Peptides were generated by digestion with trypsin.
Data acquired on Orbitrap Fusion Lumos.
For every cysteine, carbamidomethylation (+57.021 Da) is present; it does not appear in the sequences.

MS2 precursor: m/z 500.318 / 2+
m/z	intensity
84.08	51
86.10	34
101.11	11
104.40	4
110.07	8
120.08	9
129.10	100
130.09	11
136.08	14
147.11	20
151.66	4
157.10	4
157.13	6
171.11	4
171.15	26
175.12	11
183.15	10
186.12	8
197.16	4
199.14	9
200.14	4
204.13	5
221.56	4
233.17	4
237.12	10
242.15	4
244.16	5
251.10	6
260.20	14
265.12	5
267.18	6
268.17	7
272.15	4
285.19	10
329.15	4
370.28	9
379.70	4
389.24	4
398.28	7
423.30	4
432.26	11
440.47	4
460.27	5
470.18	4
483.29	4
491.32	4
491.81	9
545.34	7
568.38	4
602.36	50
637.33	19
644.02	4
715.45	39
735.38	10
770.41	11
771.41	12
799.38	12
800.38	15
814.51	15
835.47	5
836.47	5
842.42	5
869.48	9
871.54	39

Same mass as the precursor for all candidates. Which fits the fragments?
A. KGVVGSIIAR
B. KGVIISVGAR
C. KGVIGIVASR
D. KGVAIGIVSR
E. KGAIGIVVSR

Result: C, KGVIGIVASR. How many b and y ions match? 6 for A, 8 for B, 11 for C, 6 for D and 4 for E.

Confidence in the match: very high, 99%
Peak annotations: 175.12 y1+, 432.26 y4+, 545.34 y5+, 602.36 y6+, 715.45 y7+, 814.51 y8+, 871.54 y9+, 186.12 b2+, 285.19 b3+, 398.28 b4+, 568.38 b6+, 267.18 b3-H2O+, 268.17 b3-NH3+, 101.11 a1+, 370.28 a4+, 491.32 prec-H2O++, 491.81 prec-NH3++, 84.08 imm. K-NH3, 86.10 imm. L/I
Further peaks fit a co-eluting peptide: KVFYAELK [z=2] - 147.11 y1+, 260.20 y2+, 389.24 y3+, 460.27 y4+, 770.41 y6+, 869.48 y7+